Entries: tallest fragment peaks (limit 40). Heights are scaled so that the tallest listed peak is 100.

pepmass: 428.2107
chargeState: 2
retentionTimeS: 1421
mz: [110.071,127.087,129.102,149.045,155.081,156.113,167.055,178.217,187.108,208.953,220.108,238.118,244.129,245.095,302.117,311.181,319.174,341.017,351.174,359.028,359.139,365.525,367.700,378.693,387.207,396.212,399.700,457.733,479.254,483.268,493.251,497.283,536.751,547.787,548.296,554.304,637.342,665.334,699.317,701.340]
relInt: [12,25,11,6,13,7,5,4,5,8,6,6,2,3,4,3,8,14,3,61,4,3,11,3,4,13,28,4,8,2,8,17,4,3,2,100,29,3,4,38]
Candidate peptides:
1. GPM[Oxidation]GPRGAP: 95%
Modifications: oxidation on M3 | Chemical formula: C35H58N12O11S | Mass error: -0.0 ppm | Share of listed intensity explained: 64% | Backbone bonds with an ion: 6 of 8 | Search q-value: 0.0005 | Precursor neutral mass: 854.407 Da
Ions assigned: a2 = 127.09 | b2 = 155.08 | y2 = 187.11 | b3-CH4SO = 238.12 | y3 = 244.13 | PM[Oxidation] internal = 245.10 | b3 = 302.12 | GPR internal = 311.18 | y7-CH4SO²⁺ = 319.17 | y7²⁺ = 351.17 | b4 = 359.14 | y8-CH4SO²⁺ = 367.70 | parent-CH4SO²⁺ = 396.21 | y8²⁺ = 399.70 | y5 = 497.28 | b6-CH4SO = 548.30 | y6 = 554.30 | y7-CH4SO = 637.34 | y7 = 701.34

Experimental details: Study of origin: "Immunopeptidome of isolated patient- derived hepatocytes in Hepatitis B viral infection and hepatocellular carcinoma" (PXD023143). Derived from Homo sapiens. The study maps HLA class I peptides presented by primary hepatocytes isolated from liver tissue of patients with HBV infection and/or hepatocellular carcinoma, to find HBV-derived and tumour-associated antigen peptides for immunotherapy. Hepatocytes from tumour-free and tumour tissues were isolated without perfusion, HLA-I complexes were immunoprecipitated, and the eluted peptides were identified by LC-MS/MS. Conditions of this sample: extract: HLA-I bound peptides (immunoprecipitation). Measurement was carried out with no protease digestion. Instrument = Orbitrap Fusion Lumos; fragmentation = HCD.